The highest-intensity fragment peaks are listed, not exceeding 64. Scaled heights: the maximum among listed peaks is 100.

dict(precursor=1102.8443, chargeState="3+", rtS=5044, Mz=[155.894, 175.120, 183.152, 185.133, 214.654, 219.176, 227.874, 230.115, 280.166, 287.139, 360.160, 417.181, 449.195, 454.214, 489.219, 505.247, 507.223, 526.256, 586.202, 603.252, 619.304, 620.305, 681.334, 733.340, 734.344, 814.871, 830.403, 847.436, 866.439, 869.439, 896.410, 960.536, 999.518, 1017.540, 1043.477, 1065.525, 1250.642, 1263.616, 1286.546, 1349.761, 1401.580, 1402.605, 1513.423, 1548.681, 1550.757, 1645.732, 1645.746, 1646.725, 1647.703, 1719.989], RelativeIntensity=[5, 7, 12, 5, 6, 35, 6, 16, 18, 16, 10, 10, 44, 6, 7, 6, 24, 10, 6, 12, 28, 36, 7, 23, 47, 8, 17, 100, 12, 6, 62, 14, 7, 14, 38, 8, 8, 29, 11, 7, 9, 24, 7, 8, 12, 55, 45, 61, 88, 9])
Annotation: 175.120: y1, 449.195: y3, 619.304: y5, 733.340: y6, 896.410: y7, 1043.477: y8, 1286.546: y10, 1401.580: y11, 1548.681: y12, 1645.732: y13, 230.115: b2, 287.139: b3, 507.223: b5, 620.305: b6, 734.344: b7, 847.436: b8, 960.536: b9, 1017.540: b10, 1263.616: b12, 489.219: b5-H2O, 830.403: b8-NH3, 999.518: b10-H2O, 360.160: internal PFD, 417.181: internal LGMD, 1646.725: y13 iso1
Possible sequences:
* [Carbamidomethyl]-TAGYGINILGMDPLSTPFDNEFYNGLC[Carbamidomethyl]NR, probability 70%
Precursor neutral mass: 3305.511 Da

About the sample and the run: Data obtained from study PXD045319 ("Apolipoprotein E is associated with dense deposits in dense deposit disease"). Material from Homo sapiens was analysed. Sample details: material: laser-microdissected glomeruli (FFPE kidney biopsy); clinical group: dense deposit disease. The proteins had been digested by trypsin.